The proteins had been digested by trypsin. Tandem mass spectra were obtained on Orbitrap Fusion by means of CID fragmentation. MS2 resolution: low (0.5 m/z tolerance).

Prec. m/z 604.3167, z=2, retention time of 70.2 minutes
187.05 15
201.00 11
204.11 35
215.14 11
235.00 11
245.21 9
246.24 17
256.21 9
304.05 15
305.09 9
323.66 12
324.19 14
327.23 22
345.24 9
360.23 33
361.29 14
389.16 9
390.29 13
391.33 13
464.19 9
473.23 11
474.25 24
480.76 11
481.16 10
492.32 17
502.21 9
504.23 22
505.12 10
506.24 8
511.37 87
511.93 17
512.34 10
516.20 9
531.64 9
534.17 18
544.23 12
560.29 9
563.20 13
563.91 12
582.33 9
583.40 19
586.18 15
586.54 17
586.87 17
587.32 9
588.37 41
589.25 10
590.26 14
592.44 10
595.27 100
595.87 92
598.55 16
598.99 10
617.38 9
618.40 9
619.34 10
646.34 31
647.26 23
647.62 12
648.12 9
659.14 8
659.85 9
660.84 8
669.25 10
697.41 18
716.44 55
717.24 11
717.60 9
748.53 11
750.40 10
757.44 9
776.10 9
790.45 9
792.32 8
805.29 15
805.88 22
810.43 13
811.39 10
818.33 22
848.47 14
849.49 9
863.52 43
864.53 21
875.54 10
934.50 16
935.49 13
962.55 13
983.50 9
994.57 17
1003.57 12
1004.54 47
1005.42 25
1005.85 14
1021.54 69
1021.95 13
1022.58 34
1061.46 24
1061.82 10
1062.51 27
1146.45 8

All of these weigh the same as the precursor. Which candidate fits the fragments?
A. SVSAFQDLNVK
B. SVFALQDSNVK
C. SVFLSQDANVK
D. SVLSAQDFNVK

A
b and y ions with a match: 15 for A, 10 for B, 9 for C and 10 for D.

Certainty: 99%
Annotated peaks: 187.05 [b2] | 246.24 [y2] | 256.21 [b3-H2O] | 327.23 [b4-H2O] | 345.24 [b4] | 360.23 [y3] | 473.23 [y4] | 474.25 [b5-H2O] | 492.32 [b5] | 511.37 [y9^2] | 588.37 [y5] | 589.25 [y5 isotope] | 595.27 [parent-H2O^2] | 716.44 [y6] | 848.47 [b8] | 849.49 [b8 isotope] | 863.52 [y7] | 864.53 [y7 isotope] | 934.50 [y8] | 962.55 [b9] | 1003.57 [y9-H2O] | 1004.54 [y9-NH3] | 1005.42 [y9-NH3 isotope] | 1021.54 [y9] | 1061.46 [b10]